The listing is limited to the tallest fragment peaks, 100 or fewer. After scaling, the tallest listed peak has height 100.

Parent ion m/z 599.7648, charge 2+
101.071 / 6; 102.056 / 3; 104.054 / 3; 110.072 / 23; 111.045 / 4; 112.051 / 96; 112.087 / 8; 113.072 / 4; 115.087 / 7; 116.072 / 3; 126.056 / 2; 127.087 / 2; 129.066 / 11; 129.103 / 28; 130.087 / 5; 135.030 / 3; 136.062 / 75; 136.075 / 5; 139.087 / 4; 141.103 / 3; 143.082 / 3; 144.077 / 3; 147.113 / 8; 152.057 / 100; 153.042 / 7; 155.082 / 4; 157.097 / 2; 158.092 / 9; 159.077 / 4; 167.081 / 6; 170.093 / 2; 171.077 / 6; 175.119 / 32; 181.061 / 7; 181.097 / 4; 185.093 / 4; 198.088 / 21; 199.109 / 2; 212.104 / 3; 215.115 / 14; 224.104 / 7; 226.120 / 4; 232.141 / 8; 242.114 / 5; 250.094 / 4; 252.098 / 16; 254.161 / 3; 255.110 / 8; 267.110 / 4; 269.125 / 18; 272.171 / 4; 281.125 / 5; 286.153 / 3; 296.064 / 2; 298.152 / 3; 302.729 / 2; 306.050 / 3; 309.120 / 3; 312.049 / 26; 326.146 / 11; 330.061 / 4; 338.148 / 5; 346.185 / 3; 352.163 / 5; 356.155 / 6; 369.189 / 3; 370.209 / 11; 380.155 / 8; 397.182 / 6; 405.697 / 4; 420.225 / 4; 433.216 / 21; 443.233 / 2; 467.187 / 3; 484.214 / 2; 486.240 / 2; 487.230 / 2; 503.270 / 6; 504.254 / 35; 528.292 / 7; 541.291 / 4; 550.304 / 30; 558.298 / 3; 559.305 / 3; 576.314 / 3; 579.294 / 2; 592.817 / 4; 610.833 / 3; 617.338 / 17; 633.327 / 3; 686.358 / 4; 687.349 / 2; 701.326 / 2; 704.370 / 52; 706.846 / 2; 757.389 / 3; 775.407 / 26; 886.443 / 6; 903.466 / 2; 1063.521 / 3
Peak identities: 175.119 is y(1); 232.141 is y(2); 346.185 is y(3); 433.216 is y(4); 504.254 is y(5); 617.338 is y(6); 704.370 is y(7); 775.407 is y(8); 903.466 is y(9); 129.066 is b(2); 296.064 is b(3); 158.092 is y(1)-17; 215.115 is y(2)-17; 486.240 is y(5)-18; 487.230 is y(5)-17; 686.358 is y(7)-18; 687.349 is y(7)-17; 886.443 is y(9)-17; 443.233 is y(9)-18(2+); 198.088 is b(3)-98; 326.146 is b(4)-98; 397.182 is b(5)-98; 484.214 is b(6)-98; 101.071 is a(2); 112.087 is R-17 immonium
Peptide: AGS[+79.9663]QASLASNGR
Probability: 0.99
Modifications: phosphorylation on S3
Chemical formula: C43H76N17O21P
Precursor error: +0.9 ppm
Intensity explained: 30%
From protein: FHA domain-containing protein (ham-4, Q7SDL6)
Position in protein: 368-379
Species: Neurospora crassa
Precursor neutral mass: 1197.515 Da
Residues whose order the peaks leave open: A1-G2

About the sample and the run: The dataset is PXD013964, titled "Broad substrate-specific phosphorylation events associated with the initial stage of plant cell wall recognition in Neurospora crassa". The biological source of the sample is Neurospora crassa. Conditions of this sample: strain: FGSC 2489; genotype: wild type; medium: Vogel's salts, pre-grown on 2% sucrose; treatment: D-xylose; dose: 2 mM; time: 2 minute; extract: IMAC phosphopeptide enrichment. Digestion of the proteins employed trypsin. Source instrument: Q Exactive.